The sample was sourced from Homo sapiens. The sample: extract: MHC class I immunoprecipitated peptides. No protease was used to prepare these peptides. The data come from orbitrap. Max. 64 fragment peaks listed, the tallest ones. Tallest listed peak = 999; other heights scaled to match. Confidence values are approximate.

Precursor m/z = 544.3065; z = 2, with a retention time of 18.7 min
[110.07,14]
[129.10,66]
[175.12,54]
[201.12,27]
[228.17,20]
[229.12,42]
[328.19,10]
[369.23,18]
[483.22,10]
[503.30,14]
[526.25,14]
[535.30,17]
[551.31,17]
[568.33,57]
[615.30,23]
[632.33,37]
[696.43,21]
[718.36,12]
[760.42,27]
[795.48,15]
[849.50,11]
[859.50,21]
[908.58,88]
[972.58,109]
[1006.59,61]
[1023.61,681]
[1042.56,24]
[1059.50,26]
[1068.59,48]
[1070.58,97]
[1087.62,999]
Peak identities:
175.12	y1
632.33	y5
859.50	y7
972.58	y8
229.12	b2
328.19	b3
568.33	y5-64
615.30	y5-17
696.43	y6-64
908.58	y8-64
201.12	a2
535.30	precursor-18^2
Suggested sequence: DIVKPGM(ox)RR
P(correct): 90%
Modifications: oxidation on M7 | Elemental formula: C45H82N16O13S | Explained intensity: 19% | Backbone bonds with an ion: 5 of 8 | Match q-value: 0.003 | Protein match: DnaJ homolog subfamily B member 4 (DNAJB4, Q9UDY4) | Organism: Homo sapiens | Measured neutral mass: 1086.598 Da